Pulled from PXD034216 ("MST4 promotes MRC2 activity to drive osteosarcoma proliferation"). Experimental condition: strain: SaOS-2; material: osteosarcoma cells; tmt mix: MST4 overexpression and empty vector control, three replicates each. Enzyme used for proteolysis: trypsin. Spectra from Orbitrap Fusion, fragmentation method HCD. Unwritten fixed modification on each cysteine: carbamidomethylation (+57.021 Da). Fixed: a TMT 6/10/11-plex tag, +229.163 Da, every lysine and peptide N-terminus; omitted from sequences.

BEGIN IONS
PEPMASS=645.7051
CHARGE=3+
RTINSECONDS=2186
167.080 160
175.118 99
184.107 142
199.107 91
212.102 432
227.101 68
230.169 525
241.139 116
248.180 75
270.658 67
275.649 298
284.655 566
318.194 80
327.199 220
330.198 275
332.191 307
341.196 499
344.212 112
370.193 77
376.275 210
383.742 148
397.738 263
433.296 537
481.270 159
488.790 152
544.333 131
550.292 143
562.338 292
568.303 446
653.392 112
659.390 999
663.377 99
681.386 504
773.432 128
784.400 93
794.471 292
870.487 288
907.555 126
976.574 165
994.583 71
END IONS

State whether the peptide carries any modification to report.
Nope.

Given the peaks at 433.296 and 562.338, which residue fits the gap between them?
Here the gap is 129.042, a match for glutamate (E) with its residue mass of 129.043.

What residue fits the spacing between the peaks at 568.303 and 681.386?
With a residue mass of 113.084, leucine or isoleucine (L/I) matches the gap of 113.083.

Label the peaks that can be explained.
376.275: y1+ +K, 433.296: y2+ +G, 562.338: y3+ +E, 659.390: y4+ +P, 330.198: y4++, 773.432: y5+ +N, 870.487: y6+ +P, 344.212: b1+ +N, 481.270: b2+ +H, 241.139: b2++, 568.303: b3+ +S, 284.655: b3++, 681.386: b4+ +I, 341.196: b4++, 794.471: b5+ +I, 397.738: b5++, 907.555: b6+ +L, 994.583: b7+ +S, 550.292: b3-H2O+, 275.649: b3-H2O++, 663.377: b4-H2O+, 332.191: b4-H2O++, 976.574: b7-H2O+, 488.790: b7-H2O++, 653.392: a4+, 184.107: internal PN-CO, 199.107: internal PE-CO, 212.102: internal PN, 227.101: internal PE, 230.169: tag ion

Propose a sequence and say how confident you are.
* NHSIILSAPNPEGK [0.99]

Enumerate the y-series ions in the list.
y1, y2, y3, y4, y5 and y6.